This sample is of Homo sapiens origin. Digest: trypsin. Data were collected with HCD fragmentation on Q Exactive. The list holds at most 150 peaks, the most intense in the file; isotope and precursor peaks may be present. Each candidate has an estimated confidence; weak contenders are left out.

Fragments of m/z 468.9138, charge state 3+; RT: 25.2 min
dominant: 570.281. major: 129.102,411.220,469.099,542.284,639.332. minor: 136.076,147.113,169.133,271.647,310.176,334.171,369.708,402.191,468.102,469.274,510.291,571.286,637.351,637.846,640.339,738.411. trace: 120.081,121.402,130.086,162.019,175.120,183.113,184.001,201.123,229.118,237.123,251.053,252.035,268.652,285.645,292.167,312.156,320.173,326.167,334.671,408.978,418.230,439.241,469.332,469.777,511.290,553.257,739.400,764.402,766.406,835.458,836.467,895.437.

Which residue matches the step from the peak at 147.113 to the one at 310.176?
For a gap of 163.063, the match is tyrosine (Y), with residue mass 163.063.

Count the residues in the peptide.
12 residues.

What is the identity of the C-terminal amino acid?
Lysine, K.

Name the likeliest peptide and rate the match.
MNRPAPVEVTYK
How sure: 99%

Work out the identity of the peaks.
147.113 → y1
310.176 → y2
411.220 → y3
510.291 → y4
639.332 → y5
320.173 → y5^2
738.411 → y6
369.708 → y6^2
835.458 → y7
418.230 → y7^2
637.351 → y11^2
402.191 → b3
570.281 → b5
285.645 → b5^2
334.171 → b6^2
766.406 → b7
895.437 → b8
129.102 → y1-H2O
130.086 → y1-NH3
292.167 → y2-H2O
553.257 → b5-NH3
542.284 → a5
183.113 → internal VT-H2O
201.123 → internal VT
229.118 → internal VE
439.241 → internal NRPA
136.076 → Y immonium
334.671 → b6^2 13C
511.290 → y4 13C
571.286 → b5 13C
640.339 → y5 13C
836.467 → y7 13C

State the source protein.
Protein tyrosine phosphatase type IVA 1 (PTP4A1, Q93096), residues 4 to 15.

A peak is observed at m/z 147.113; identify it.
Peak at m/z 147.113, assigned y1: the last residue (K), charge 1+.